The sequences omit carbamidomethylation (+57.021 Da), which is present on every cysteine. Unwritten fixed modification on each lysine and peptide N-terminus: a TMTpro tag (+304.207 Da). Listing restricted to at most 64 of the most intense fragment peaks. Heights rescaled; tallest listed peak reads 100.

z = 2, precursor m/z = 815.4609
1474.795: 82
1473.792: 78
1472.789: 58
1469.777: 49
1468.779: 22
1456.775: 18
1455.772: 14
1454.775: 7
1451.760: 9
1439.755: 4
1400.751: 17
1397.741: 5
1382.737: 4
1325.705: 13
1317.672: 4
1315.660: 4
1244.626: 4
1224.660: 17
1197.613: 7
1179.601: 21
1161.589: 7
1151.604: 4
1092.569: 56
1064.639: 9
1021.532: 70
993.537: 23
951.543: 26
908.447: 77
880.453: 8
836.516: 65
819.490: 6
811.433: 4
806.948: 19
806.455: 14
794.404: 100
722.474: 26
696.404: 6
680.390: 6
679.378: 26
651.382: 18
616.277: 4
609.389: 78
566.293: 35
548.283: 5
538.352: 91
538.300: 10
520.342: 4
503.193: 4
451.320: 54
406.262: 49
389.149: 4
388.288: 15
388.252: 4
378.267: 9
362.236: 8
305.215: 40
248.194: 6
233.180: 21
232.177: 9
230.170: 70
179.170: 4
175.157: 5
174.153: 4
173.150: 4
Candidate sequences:
1) TCLDNLASK: high
Chemical formula: C57[13C]14H122N14[15N]4O22S; Mass error: +1.2 ppm; Organism: Homo sapiens; Order not fixed by the main ion series: none
Matched peaks: {"451.320": "y1", "538.352": "y2", "609.389": "y3", "722.474": "y4", "836.516": "y5", "951.543": "y6", "1224.660": "y8", "406.262": "b1", "566.293": "b2", "679.378": "b3", "794.404": "b4", "908.447": "b5", "1021.532": "b6", "1092.569": "b7", "1179.601": "b8", "520.342": "y2-18", "819.490": "y5-17", "548.283": "b2-18", "1161.589": "b8-18", "378.267": "a1", "538.300": "a2", "651.382": "a3", "880.453": "a5", "993.537": "a6", "1151.604": "a8", "806.455": "precursor-18^2", "806.948": "precursor-17^2", "389.149": "int CLD", "503.193": "int CLDN", "305.215": "whole tag"}

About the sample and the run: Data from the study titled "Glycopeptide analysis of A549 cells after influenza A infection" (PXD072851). The sample: organism: Homo sapiens; influenza A virus; strain: A549; material: cells; fraction: F14. Cleaved with trypsin. Note that fragmentation was by HCD.